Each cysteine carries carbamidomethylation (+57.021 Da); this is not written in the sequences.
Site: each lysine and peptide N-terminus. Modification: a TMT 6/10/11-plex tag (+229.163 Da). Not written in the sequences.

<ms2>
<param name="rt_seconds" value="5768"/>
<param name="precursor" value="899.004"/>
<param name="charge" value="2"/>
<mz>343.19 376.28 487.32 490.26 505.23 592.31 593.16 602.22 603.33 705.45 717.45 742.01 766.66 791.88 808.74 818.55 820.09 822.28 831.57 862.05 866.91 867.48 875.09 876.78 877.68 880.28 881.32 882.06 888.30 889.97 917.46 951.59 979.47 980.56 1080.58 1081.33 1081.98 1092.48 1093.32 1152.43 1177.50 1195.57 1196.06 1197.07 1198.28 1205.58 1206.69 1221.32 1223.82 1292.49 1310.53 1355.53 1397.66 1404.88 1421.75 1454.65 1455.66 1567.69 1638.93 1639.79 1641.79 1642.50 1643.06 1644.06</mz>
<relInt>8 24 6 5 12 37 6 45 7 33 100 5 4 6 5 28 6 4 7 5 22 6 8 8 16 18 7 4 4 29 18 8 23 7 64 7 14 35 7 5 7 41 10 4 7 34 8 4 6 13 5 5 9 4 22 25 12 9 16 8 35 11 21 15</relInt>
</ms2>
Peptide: LGSDDYVLLSEK, probability 99%
Mods: only the fixed ones
Molecular formula: C75[13C]8H135N15[15N]2O26
Theoretical neutral mass: 1795.9973 Da
Intensity explained: 68%
Precursor neutral mass: 1795.993 Da
Residues whose order the peaks leave open: none
Fragment ions: {"717.45": "b5", "1080.58": "y7", "602.22": "b4", "1195.57": "y8", "592.31": "y3", "1092.48": "b8", "1205.58": "b9", "705.45": "y4", "889.97": "precursor-H2O++", "818.55": "y5", "1454.65": "y11", "376.28": "y1", "979.47": "b7", "1421.75": "b11", "880.28": "b6", "917.46": "y6", "1292.49": "b10", "505.23": "y2", "1455.66": "y11 13C", "1397.66": "y10", "1206.69": "b9 13C", "343.19": "b1", "1093.32": "b8 13C", "603.33": "b4 13C", "980.56": "b7 13C", "881.32": "b6 13C", "593.16": "y3 13C", "1310.53": "y9"}

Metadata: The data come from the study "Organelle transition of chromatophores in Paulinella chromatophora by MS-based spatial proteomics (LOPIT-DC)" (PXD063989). The specimen is from Paulinella chromatophora. Recorded for this sample: material: cells; channels: 10 differential centrifugation fractions plus whole cell lysate. The enzyme used for digestion was trypsin. Measured on Orbitrap Fusion Lumos (CID). Low-resolution MS/MS; allow 0.5 m/z on fragment masses.